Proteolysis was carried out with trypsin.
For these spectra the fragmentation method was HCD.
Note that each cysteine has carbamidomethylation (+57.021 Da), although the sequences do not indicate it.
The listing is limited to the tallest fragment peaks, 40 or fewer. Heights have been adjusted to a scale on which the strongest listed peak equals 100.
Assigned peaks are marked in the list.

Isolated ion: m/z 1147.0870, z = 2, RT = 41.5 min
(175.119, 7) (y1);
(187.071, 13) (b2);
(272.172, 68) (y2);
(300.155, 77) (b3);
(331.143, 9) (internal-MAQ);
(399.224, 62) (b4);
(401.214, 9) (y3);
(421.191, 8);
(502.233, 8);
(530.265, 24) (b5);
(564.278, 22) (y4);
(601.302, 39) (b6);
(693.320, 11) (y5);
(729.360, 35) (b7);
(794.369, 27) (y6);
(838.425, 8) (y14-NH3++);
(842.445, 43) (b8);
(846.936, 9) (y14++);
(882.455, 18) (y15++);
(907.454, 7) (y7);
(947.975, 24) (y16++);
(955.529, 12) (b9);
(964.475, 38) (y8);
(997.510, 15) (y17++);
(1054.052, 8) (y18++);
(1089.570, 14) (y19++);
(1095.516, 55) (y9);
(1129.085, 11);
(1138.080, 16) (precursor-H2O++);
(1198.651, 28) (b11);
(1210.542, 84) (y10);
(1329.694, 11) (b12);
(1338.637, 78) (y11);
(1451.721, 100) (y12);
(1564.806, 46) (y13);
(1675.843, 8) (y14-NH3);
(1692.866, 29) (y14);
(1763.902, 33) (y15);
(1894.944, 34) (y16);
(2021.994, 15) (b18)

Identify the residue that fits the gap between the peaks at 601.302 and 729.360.
Peak-to-peak difference 128.058; matches glutamine (Q), residue mass 128.059.

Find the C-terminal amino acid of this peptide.
Arginine [R].

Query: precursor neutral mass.
First m/z − 1.00728, then × 2: 2292.159 Da.

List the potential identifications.
DALVMAQILKDMGITEYEPR
Confidence in the match: 0.99